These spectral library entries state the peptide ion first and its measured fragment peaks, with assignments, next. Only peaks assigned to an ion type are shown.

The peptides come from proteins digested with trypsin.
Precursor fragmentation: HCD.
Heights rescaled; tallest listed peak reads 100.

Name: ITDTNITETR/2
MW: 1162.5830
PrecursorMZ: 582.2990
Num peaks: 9
86.096 56 Imm-L/I
175.118 68 y1
187.143 49 a2
215.138 51 b2
276.165 27 y2
506.250 36 y4
834.431 32 y7
949.463 100 y8
1050.502 51 y9
Estimated confidence: confident

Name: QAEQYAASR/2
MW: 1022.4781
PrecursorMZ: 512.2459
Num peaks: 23
84.044 5 Imm-E-H2O
101.071 8 a1
102.054 12 Imm-E
136.076 6 Imm-Y
172.107 9 a2
175.119 17 y1
182.092 13 b2-H2O
183.076 11 b2-NH3
200.102 6 b2
240.097 11 internal EQ-H2O
258.109 6 internal EQ
262.150 16 y2
311.135 6 b3-H2O
312.117 11 b3-NH3
329.145 8 b3
333.187 25 y3
404.225 38 y4
440.176 11 b4-NH3
503.241 100 prec-H2O++
567.287 46 y5
678.315 9 y6-NH3
695.346 21 y6
824.390 35 y7
Estimated confidence: confident